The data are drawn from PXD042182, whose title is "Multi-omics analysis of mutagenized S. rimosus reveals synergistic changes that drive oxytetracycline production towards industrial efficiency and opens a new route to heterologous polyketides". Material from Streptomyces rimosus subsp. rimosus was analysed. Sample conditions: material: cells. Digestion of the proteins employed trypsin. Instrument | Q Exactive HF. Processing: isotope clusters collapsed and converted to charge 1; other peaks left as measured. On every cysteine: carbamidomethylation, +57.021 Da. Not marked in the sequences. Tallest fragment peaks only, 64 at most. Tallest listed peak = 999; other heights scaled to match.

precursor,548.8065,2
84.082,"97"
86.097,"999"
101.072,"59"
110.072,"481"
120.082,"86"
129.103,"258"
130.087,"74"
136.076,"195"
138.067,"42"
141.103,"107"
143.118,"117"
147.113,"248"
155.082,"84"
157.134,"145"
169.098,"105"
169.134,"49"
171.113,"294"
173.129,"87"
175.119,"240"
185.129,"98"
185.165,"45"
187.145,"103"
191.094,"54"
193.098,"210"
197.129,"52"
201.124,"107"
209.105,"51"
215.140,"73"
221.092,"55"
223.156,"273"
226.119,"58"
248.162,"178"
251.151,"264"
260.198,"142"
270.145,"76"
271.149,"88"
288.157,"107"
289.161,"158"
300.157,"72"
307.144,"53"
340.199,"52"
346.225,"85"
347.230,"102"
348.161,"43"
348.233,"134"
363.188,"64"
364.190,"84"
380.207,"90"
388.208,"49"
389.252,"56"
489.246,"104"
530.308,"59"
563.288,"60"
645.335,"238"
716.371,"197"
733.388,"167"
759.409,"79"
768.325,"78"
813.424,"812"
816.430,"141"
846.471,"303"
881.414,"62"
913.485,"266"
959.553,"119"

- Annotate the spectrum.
  * 86.097 = immonium L/I
* 813.424 = y9
* 171.113 = b2
* 175.119 = y1
* 645.335 = y7
* 716.371 = y8
* 289.161 = y3
* 143.118 = a2
* 489.246 = y5
* 300.157 = int. VAE
* 226.119 = int. PAG

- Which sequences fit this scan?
  VALPAGVAEGGR
Chance of being right: 90%
Other contenders: none in contention

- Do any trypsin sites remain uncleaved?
  The peptide contains none.

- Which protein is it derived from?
  N-acetylglucosamine-6-phosphate deacetylase (nagA, A0ABY3Z079), residues 23 to 34.

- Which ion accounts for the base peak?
  The ion immonium L/I gives the peak at m/z 86.097; it corresponds to the immonium ion of leucine or isoleucine.